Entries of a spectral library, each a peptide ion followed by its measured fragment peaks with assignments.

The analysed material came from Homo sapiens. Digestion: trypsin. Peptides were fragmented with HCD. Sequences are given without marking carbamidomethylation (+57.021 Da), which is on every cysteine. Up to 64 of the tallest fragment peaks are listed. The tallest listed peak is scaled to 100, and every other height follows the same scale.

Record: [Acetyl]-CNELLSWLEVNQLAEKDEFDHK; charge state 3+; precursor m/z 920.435
101.071 15 imm(Q)
102.055 6 imm(E)
110.072 34 imm(H)
120.081 39 imm(F)
129.103 32 y1-18
130.086 19 y1-17
133.043 8 imm(C(cam))
136.076 33
138.055 7
147.113 29 y1
159.092 30 imm(W)
173.129 8 int. LS-28
175.054 19 a1
175.119 23
183.149 7
201.123 16 int. LS
208.072 31
209.056 14
210.026 6
215.139 6 int. EL-28
226.082 25 int. NE-18
227.103 8
230.059 6
235.119 8
243.111 9 int. NQ
243.134 24 int. EL
244.092 24 int. NE
246.125 7 int. SW-28
258.146 6 int. EK
266.161 20 y2-18
272.176 8
274.118 32 int. SW
284.125 7
284.171 34 y2
299.081 31 b2-18
300.065 9 b2-17
317.092 32 b2
369.191 16 int. LSW-18
387.200 17 int. LSW
399.199 6 y3
411.096 8
418.139 16 a3
424.184 23
428.128 31 b3-18
429.109 30 b3-17
446.135 100 b3
559.215 33 b4
675.314 9 y5
790.340 8 y6
851.900 7
880.424 6
907.952 6 y15(2+)
918.424 9 y7
958.447 6
1048.463 8
1092.559 9
1100.503 6 y9-18
1101.523 6
1118.514 30 y9
1231.597 18 y10
1418.631 7
1473.671 7
1474.704 15
2319.722 6
Estimated probability: 99%

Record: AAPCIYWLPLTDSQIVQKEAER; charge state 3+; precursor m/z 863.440
101.072 14 imm(Q)
110.072 18
115.087 27 a2
120.081 100
129.103 23
130.066 10
130.087 8
133.043 9 imm(C(cam))
136.076 29 imm(Y)
147.113 10
157.134 9
159.077 8
159.092 22 imm(W)
167.082 16
173.129 12
175.119 36 y1
183.149 26
185.129 8
187.071 17
191.082 7
197.129 9
201.123 18
211.144 17
212.103 7
213.087 8
215.139 8
230.096 28
246.128 12
258.091 88
274.123 8
280.165 17
288.202 9
289.119 7
322.155 12
334.139 20
343.180 10
350.149 19
371.175 42 int. PCI
375.199 16 y3
427.221 17 int. PLTD
463.232 11 int. IYW
504.243 11 y4
506.244 11
534.238 11 int. PCIY
632.336 13 y5
642.312 7 int. PLTDSQ
684.439 17
692.324 9
702.358 20 y12(2+)
755.391 7
760.395 22 y6
798.919 8 y14-17(2+)
805.409 8
807.427 67 y14(2+)
833.397 15 int. PCIYWL
859.463 32 y7
972.560 15 y8
1009.583 14
1053.028 8
1053.541 18
1187.624 13 y10
1302.660 9 y11
1403.713 15 y12
1613.853 19 y14
Estimated probability: 90%